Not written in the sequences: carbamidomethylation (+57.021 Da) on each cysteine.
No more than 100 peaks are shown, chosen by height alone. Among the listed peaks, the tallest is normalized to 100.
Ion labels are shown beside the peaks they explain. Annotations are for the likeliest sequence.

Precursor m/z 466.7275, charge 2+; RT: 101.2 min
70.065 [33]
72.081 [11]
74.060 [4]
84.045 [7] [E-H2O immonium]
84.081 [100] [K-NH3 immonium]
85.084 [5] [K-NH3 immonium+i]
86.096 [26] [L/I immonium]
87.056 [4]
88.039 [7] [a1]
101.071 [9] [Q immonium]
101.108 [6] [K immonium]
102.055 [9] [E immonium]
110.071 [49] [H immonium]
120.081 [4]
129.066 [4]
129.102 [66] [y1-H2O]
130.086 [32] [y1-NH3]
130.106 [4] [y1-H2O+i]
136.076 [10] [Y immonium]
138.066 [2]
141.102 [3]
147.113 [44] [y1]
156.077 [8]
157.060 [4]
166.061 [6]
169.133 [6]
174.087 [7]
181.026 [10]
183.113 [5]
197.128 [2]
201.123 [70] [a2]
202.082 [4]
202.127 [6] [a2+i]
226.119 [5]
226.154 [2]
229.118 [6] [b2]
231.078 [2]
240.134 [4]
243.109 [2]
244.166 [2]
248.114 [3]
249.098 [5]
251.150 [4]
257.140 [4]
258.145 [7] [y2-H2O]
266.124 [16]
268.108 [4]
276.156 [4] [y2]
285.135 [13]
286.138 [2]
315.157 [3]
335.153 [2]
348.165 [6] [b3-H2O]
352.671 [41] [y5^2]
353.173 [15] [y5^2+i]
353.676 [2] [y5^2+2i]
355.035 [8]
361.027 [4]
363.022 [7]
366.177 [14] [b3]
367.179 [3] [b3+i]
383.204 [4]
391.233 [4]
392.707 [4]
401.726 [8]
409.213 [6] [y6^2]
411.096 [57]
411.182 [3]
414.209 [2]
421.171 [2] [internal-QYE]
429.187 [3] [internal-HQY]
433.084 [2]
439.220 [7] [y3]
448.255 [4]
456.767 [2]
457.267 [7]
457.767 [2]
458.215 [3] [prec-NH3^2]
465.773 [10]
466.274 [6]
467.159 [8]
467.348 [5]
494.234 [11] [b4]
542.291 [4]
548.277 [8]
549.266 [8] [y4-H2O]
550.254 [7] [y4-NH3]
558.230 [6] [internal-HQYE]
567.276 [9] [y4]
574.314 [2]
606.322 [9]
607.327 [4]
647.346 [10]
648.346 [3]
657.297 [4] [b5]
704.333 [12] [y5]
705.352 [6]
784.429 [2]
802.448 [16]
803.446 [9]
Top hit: DLHQYEK - 0.99
Modifications: none; Calculated monoisotopic mass: 931.4399 Da; Precursor error: +0.5 ppm; Share of listed intensity explained: 60%; Backbone bonds with an ion: 6 of 6; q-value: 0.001; Observed mass: 931.440 Da; Residues whose order the peaks leave open: none

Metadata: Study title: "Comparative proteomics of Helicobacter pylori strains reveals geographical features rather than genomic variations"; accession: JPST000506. Sample conditions: organism: Helicobacter pylori. Digestion: trypsin.